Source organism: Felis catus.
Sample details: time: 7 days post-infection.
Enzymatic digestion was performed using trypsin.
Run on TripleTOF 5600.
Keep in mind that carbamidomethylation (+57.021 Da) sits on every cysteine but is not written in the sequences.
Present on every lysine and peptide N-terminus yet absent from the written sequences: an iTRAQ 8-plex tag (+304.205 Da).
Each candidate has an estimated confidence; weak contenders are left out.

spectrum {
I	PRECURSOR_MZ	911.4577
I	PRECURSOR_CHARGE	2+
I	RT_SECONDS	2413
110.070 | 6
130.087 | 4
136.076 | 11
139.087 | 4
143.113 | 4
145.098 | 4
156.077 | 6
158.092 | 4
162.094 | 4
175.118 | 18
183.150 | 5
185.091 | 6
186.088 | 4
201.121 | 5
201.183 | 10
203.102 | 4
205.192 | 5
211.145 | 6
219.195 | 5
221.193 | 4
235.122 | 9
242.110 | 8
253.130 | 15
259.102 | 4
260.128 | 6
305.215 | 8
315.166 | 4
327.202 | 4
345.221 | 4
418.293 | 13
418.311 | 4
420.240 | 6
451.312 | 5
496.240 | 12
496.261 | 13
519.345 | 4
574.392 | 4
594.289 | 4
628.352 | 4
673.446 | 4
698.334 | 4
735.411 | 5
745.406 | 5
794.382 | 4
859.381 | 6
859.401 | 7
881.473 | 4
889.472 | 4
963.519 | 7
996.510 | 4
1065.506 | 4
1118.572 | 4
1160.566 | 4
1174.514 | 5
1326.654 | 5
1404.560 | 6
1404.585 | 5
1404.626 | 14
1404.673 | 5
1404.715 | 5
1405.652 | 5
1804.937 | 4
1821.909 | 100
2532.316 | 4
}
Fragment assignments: [(136.076, "Y immonium"), (158.092, "y1-NH3"), (175.118, "y1"), (418.293, "b1"), (496.261, "y4"), (519.345, "b2"), (735.411, "b4"), (859.401, "y7"), (963.519, "b6"), (1174.514, "y10"), (1326.654, "b9"), (1404.626, "y12"), (1821.909, "precursor")]
Peptide: LTESLDFTDYASR, probability 99%
Chemical formula: C73[13C]7H124N19[15N]O28
Calculated monoisotopic mass: 1820.9099 Da
Cleavages seen: 7 of 12
Taxon: Felis catus
Order not shown by the fragments: L5-D6, F7-D9, Y10-S12